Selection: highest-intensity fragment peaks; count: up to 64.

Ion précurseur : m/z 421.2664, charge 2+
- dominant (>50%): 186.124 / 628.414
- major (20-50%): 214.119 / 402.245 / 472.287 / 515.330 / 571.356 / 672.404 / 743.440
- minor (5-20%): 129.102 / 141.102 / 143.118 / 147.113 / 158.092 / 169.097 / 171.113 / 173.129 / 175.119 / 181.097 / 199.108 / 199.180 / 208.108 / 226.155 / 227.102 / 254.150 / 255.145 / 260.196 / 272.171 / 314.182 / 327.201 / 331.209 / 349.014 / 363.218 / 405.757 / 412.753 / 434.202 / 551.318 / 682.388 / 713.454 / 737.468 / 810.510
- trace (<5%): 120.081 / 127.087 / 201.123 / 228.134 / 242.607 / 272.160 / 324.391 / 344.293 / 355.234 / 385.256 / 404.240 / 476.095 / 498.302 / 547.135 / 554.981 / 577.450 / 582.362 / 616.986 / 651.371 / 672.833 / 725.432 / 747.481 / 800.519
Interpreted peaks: y1 +R = 175.119, y3 +GV = 331.209, y4 +A = 402.245, y5 +L = 515.330, y6 +I = 628.414, b2 +NV = 214.119, b3 +I = 327.201, y1-NH3 = 158.092, y3-NH3 = 314.182, y5-NH3 = 498.302, b6-NH3 = 551.318, a2 = 186.124, p-NH3^2 = 412.753, int. AGV = 228.134, int. ILAG = 355.234
Ranking:
* NVILAGVR | 0.99
Modified residues: none
Chemical formula: C37H68N12O10
Mass error: +0.1 ppm
Explained intensity: 44%
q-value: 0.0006
From protein: E1 ubiquitin-activating enzyme (CHLRE_09g386400v5, A8J1C1)
Location: 76-83
Species: Chlamydomonas reinhardtii
Order taken from the database: N1-V2, G6-V7

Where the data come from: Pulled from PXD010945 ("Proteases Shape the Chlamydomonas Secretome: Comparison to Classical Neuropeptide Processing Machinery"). The sample derives from Chlamydomonas reinhardtii. Sample details: material: soluble secretome of mating gametes; extract: SDS-PAGE gel slice, tryptic digest. Cleaved with trypsin. Measurements were performed with Orbitrap Fusion as the instrument.